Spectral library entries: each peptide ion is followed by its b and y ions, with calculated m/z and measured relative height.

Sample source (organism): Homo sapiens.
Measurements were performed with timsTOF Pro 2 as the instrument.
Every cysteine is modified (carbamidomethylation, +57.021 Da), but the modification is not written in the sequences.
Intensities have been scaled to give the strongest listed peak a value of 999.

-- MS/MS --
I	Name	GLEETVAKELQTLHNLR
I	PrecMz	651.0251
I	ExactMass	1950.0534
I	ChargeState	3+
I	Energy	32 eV
mz[270.156]=445 [y4++] mz[288.203]=599 [y2] mz[300.155]=736 [b3] mz[326.698]=227 [y5++] mz[377.222]=645 [y6++]
mz[402.246]=645 [y3] mz[429.198]=245 [b4] mz[441.251]=445 [y7++] mz[497.793]=663 [y8++] mz[530.246]=218 [b5]
mz[539.305]=999 [y4] mz[562.315]=654 [y9++] mz[626.362]=245 [y10++] mz[629.314]=263 [b6] mz[652.389]=345 [y5]
mz[661.881]=209 [y11++] mz[711.415]=754 [y12++] mz[753.437]=854 [y6] mz[761.939]=590 [y13++] mz[826.460]=527 [y14++]
mz[881.495]=100 [y7] mz[890.981]=309 [y15++] mz[957.489]=409 [b9] mz[994.579]=254 [y8] mz[1070.573]=91 [b10]
mz[1123.622]=554 [y9] mz[1251.717]=209 [y10]

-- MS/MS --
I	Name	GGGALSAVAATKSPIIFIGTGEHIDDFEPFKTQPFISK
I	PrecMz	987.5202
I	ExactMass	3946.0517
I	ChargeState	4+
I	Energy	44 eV
mz[347.229]=313 [y3] mz[356.193]=132 [b5] mz[443.225]=301 [b6] mz[494.297]=144 [y4] mz[514.262]=638 [b7]
mz[584.820]=710 [b14++] mz[591.350]=602 [y5] mz[596.840]=349 [y10++] mz[613.330]=277 [b8] mz[641.362]=999 [b15++]
mz[697.904]=325 [b16++] mz[820.456]=409 [y7] mz[974.994]=433 [y16++] mz[1071.579]=493 [b13] mz[1118.550]=590 [y19++]
mz[1147.060]=120 [y20++] mz[1182.632]=205 [b25++] mz[1192.672]=505 [y10] mz[1203.602]=156 [y21++] mz[1277.137]=241 [y22++]
mz[1333.679]=505 [y23++] mz[1394.800]=265 [b16] mz[1438.747]=457 [y25++] mz[1468.783]=120 [y12] mz[1482.263]=421 [y26++]

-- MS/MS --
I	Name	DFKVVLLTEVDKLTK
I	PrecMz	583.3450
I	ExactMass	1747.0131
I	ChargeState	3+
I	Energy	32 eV
mz[352.221]=384 [y6++] mz[361.245]=241 [y3] mz[391.198]=303 [b3] mz[416.742]=955 [y7++] mz[489.340]=589 [y4]
mz[490.266]=518 [b4] mz[589.334]=196 [b5] mz[604.366]=312 [y5] mz[629.884]=366 [y11++] mz[679.419]=187 [y12++]
mz[702.419]=526 [b6] mz[703.435]=999 [y6] mz[743.466]=107 [y13++] mz[832.477]=616 [y7] mz[916.550]=205 [b8]
mz[933.525]=455 [y8] mz[1045.593]=366 [b9] mz[1046.609]=375 [y9] mz[1159.693]=518 [y10]

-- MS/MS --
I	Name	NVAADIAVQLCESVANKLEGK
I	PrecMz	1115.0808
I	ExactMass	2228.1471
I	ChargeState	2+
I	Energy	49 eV
mz[285.156]=147 [b3] mz[446.261]=147 [y4] mz[471.220]=162 [b5] mz[584.304]=500 [b6] mz[655.341]=176 [b7]
mz[688.399]=705 [y6] mz[754.409]=999 [b8] mz[759.436]=162 [y7] mz[1234.610]=162 [y11] mz[1347.694]=543 [y12]
mz[1475.752]=367 [y13] mz[1574.821]=162 [y14] mz[1645.858]=367 [y15]

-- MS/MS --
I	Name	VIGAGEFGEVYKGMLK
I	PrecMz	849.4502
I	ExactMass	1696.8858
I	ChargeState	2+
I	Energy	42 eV
mz[270.181]=470 [b3] mz[341.218]=400 [b4] mz[398.240]=752 [b5] mz[448.259]=141 [y4] mz[527.282]=905 [b6]
mz[576.354]=999 [y5] mz[674.351]=118 [b7] mz[739.417]=494 [y6] mz[838.486]=423 [y7] mz[860.415]=129 [b9]
mz[959.483]=118 [b10] mz[967.528]=329 [y8] mz[1024.550]=599 [y9] mz[1122.547]=118 [b11] mz[1171.618]=294 [y10]
mz[1300.661]=118 [y11] mz[1357.682]=623 [y12] mz[1428.719]=129 [y13] mz[1438.703]=364 [b14] mz[1485.741]=646 [y14]

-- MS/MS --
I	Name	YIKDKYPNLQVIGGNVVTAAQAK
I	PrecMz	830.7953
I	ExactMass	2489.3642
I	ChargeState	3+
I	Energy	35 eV
mz[451.259]=760 [y9++] mz[488.283]=313 [y5] mz[520.277]=358 [b4] mz[564.822]=701 [y12++] mz[568.311]=373 [b9++]
mz[589.330]=358 [y6] mz[632.340]=924 [b10++] mz[648.372]=179 [b5] mz[678.386]=611 [y14++] mz[681.874]=537 [b11++]
mz[688.399]=149 [y7] mz[738.417]=611 [b12++] mz[787.467]=999 [y8] mz[795.438]=328 [b14++] mz[811.435]=358 [b6]
mz[852.459]=492 [b15++] mz[901.994]=537 [b16++] mz[922.007]=999 [y18++] mz[951.528]=418 [b17++] mz[958.532]=388 [y10]
mz[1015.553]=373 [y11] mz[1043.568]=477 [y20++] mz[1128.637]=164 [y12] mz[1135.615]=343 [b9] mz[1263.673]=179 [b10]
mz[1362.742]=149 [b11]